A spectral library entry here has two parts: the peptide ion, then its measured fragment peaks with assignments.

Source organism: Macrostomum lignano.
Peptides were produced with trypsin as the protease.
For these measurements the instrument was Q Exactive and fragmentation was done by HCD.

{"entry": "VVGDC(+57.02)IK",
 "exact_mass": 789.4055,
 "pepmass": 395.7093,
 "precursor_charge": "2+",
 "moz": [115.021,129.102,133.043,147.113,151.021,153.037,160.043,171.149,176.020,178.053,210.930,210.943,212.041,260.041,260.197,333.086,355.162,420.228,592.276,691.343],
 "rel": [23,27,12,13,39,14,27,100,38,23,23,24,30,92,7,38,7,18,54,18],
 "annotation": ["","y1-H2O","immonium C(cam)","y1","","","","a2","","","","","","","y2","int. GDC(+57.02)","","y3","y5","y6"]}
Chance of being right: 0.99

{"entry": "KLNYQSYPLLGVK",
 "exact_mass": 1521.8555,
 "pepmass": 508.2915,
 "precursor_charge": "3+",
 "moz": [101.071,102.055,112.087,119.049,120.081,129.102,130.086,136.076,143.118,147.047,147.065,147.113,149.044,149.051,155.081,158.092,159.091,160.042,167.093,175.119,178.053,183.149,193.070,200.139,210.025,211.009,211.144,223.107,231.112,246.180,254.149,255.108,265.118,272.135,283.145,289.161,293.113,303.202,313.715,324.228,339.202,356.229,381.249,416.286,436.230,452.323,480.318,518.261,519.292,529.371,536.319,546.255,565.272,602.282,626.423,629.292,647.303,716.372,717.359,728.335,734.382,766.375,794.371,876.517],
 "rel": [4,5,2,6,35,10,3,100,8,6,2,6,7,2,2,2,2,2,2,10,6,7,2,3,9,2,7,3,2,2,3,2,2,4,2,3,2,6,5,2,2,3,5,8,12,3,3,4,2,4,5,6,11,2,21,3,7,3,2,6,3,2,3,2],
 "annotation": ["immonium Q","","","","","y1-H2O","y1-NH3","immonium Y","","","","y1","","","","","","","","","","int. PL-CO","","","","","int. PL","","","y2","","","","","","","","y3","y6^2+","int. PLL","b3-NH3","b3","int. PLLG","y4","","","int. PLLGV","","b4","y5","","","","","y6","","","b6-H2O","b6-NH3","","b6","","","y8"]}
Chance of being right: 0.99

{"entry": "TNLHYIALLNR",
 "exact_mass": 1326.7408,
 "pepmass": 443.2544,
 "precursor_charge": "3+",
 "moz": [110.072,115.087,120.081,129.066,129.102,136.076,142.123,143.118,147.113,157.134,158.092,159.092,171.076,173.128,175.119,185.129,185.165,187.144,191.118,199.181,201.123,213.160,215.139,216.098,217.134,219.113,227.175,229.155,230.159,233.165,234.123,245.129,249.160,251.151,272.136,273.135,289.162,301.129,335.681,357.701,365.193,402.246,414.213,456.293,466.241,482.219,500.290,515.331,586.368,601.308,601.367,629.304,666.342,667.332,668.348,669.352,670.355,672.405,685.435,699.452,737.377,785.490,813.427,862.517],
 "rel": [48,6,100,9,23,35,9,9,8,17,7,10,6,11,41,9,46,16,21,13,8,25,8,11,7,15,6,6,6,20,8,7,6,15,11,7,23,11,8,12,6,58,9,8,17,6,7,45,45,7,12,16,16,8,6,11,12,61,8,21,8,10,6,26],
 "annotation": ["immonium H","","","","","immonium Y","","","","","y1-NH3","","","","y1","","","","","","","","","b2","","","","","","","","","","","y2-NH3","","y2","","","","int. NLH","y3","int. LHY","","b4","","y8^2+","y4","y5","a5","","b5","","","","","","","","y6","","","b7","y7"]}
Chance of being right: 0.99

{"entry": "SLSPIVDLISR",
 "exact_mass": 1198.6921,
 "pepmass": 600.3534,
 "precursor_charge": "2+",
 "moz": [110.072,115.021,120.081,129.102,133.086,136.075,143.118,157.097,160.043,167.081,173.128,175.119,176.020,178.053,183.149,185.092,185.165,201.123,210.025,211.144,245.124,262.151,280.165,282.206,288.155,298.176,310.212,375.234,425.238,456.779,488.319,509.227,538.322,603.345,702.413,815.497,912.550,999.581],
 "rel": [6,4,20,6,9,7,6,15,13,5,100,15,6,32,58,16,3,75,20,30,3,10,14,3,13,13,5,8,6,19,30,5,5,37,75,30,52,27],
 "annotation": ["","","","","","","","int. SP-CO","","int. SP-H2O","a2","y1","","","int. PI-CO","int. SP","","b2","","int. PI","y2-NH3","y2","int. LSP-H2O","","b3","int. LSP","int. PIV","y3","int. PIVD","y8^2+","y4","","int. PIVDL","y5","y6","y7","y8","y9"]}
Chance of being right: 0.99